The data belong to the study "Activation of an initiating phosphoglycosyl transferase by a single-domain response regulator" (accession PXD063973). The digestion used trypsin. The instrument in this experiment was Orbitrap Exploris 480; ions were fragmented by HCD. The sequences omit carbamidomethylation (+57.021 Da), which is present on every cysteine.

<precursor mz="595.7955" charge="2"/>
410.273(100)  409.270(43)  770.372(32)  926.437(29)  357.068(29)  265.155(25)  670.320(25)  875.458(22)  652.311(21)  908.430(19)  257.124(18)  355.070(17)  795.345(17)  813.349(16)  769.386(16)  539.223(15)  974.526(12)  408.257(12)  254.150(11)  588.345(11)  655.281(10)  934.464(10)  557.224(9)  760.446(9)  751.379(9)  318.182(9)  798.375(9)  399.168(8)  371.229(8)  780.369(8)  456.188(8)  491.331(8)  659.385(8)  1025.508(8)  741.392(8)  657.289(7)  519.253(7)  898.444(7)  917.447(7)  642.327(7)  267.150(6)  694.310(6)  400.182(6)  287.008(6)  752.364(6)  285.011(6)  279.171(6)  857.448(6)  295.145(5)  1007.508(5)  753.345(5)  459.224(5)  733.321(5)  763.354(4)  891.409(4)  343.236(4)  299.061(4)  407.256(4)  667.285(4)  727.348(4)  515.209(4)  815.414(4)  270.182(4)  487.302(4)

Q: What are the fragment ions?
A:
265.155 y2
934.464 y8
257.124 b3
655.281 b6
813.349 b8
926.437 b9
1025.508 b10
795.345 b8-H2O
908.430 b9-H2O
898.444 a9
371.229 internal GTLV
399.168 internal PDW
456.188 internal PDWG
670.320 internal PDWGTL

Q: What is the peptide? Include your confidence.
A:
  GAQPDWGTLVF	99%

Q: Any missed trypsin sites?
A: No missed sites.